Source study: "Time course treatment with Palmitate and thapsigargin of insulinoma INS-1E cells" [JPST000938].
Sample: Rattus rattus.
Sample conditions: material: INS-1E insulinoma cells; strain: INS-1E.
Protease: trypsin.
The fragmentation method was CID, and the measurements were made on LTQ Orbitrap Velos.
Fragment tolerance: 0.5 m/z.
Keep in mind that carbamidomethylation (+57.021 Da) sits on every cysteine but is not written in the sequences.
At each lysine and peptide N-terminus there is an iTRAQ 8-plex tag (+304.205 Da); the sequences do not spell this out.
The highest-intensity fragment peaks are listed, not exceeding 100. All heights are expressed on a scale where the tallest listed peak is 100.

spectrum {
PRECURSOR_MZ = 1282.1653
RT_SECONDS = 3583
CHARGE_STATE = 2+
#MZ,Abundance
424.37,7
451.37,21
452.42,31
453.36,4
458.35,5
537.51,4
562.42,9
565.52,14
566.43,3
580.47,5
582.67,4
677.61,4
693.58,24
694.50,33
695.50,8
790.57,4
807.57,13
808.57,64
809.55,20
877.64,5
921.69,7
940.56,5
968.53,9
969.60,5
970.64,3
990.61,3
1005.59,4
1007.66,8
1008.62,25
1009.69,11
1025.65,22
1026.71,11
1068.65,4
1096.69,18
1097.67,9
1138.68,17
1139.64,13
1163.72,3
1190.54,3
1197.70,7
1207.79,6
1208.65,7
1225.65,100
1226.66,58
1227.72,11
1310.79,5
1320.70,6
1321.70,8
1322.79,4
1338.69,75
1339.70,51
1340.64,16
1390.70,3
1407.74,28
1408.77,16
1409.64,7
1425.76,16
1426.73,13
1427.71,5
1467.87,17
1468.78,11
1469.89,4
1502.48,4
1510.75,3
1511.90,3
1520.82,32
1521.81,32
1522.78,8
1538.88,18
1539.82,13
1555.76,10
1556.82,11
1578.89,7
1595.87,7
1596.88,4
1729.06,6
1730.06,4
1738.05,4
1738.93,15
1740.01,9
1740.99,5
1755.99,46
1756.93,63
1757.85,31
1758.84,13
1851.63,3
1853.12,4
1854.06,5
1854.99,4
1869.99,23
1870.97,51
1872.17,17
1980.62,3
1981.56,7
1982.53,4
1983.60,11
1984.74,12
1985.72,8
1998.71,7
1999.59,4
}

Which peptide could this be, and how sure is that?
FLQDCQELSLW[Dioxidation]INEK
Confidence: 90%
Alternatives: none

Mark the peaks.
424.37: a1 | 451.37: y1 | 452.42: b1 | 453.36: b1 iso1 | 537.51: a2 | 562.42: y2-H2O | 565.52: b2 | 566.43: b2 iso1 | 580.47: y2 | 693.58: b3 | 694.50: y3 | 695.50: y3 iso1 | 807.57: y4 | 808.57: b4 | 809.55: b4 iso1 | 940.56: a5 | 968.53: b5 | 969.60: b5 iso1 | 1007.66: y5-H2O | 1008.62: y5-NH3 | 1009.69: y5-NH3 iso1 | 1025.65: y5 | 1026.71: y5 iso1 | 1068.65: a6 | 1096.69: b6 | 1097.67: b6 iso1 | 1138.68: y6 | 1139.64: y6 iso1 | 1197.70: a7 | 1225.65: y7 or b7 | 1310.79: a8 | 1320.70: b8-H2O | 1321.70: b8-NH3 | 1322.79: b8-NH3 iso1 | 1338.69: b8 or y8 | 1407.74: b9-H2O | 1425.76: b9 | 1426.73: b9 iso1 | 1467.87: y9 | 1468.78: y9 iso1 | 1520.82: b10-H2O | 1521.81: b10-H2O iso1 | 1538.88: b10 | 1539.82: b10 iso1 | 1578.89: y10-NH3 | 1595.87: y10 | 1596.88: y10 iso1 | 1738.05: y11-H2O | 1738.93: b11-H2O or y11-NH3 | 1755.99: y11 | 1756.93: b11 | 1757.85: b11 iso1 | 1854.06: y12-NH3 | 1854.99: y12-NH3 iso1 | 1869.99: b12 | 1870.97: y12 | 1872.17: y12 iso1

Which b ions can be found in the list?
b1, b2, b3, b4, b5, b6, b9, b10, b11 and b12.

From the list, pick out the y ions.
y1, y2, y3, y4, y5, y6, y9, y10, y11 and y12.